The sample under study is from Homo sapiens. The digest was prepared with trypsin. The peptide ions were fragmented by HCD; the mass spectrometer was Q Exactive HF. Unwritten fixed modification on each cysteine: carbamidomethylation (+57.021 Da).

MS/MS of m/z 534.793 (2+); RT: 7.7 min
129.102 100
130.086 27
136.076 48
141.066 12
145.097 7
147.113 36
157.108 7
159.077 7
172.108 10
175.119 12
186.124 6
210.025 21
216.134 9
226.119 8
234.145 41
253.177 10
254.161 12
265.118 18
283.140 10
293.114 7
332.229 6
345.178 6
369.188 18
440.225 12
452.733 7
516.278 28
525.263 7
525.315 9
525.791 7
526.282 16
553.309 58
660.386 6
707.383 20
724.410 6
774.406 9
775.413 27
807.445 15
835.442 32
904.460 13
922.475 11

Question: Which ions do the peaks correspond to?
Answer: y1 +K (147.11), y2 +S (234.15), y5 +PGQ (516.28), b2 +RP (254.16), b3 +D (369.19), b4 +A (440.23), b5 +L (553.31), b7 +PG (707.38), b8 +Q (835.44), b9 +S (922.48), y1-H2O (129.10), y1-NH3 (130.09), y2-H2O (216.13), y3-NH3 (345.18), b9-H2O (904.46), b9-H2O++ (452.73), a5 (525.32), a8 (807.45), p-H2O++ (525.79), p-NH3++ (526.28), internal-PGQ (283.14)

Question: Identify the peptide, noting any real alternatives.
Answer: RPDALPGQSK (high)

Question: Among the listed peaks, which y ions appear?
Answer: y1, y2 and y5.

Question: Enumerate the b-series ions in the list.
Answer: b2, b3, b4, b5, b7, b8 and b9.

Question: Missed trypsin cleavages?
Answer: None were missed.

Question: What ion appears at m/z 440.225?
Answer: m/z 440.225 is labelled b4, which refers to the first 4 residues (RPDA), charge 1+.